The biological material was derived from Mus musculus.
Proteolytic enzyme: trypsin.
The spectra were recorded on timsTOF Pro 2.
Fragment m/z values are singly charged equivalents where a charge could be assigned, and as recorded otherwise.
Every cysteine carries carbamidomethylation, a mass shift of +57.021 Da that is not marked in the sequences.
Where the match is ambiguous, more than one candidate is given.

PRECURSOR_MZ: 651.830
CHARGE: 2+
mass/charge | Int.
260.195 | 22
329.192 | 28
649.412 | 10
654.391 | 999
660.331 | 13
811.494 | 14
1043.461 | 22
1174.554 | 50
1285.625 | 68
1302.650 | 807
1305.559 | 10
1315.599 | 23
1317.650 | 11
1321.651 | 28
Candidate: KPTAQEDSADLK (0.60)
Precursor neutral mass: 1301.645 Da
Fragment ions: 260.195 y2 | 1043.461 b10 | 1174.554 y11 | 1302.650 precursor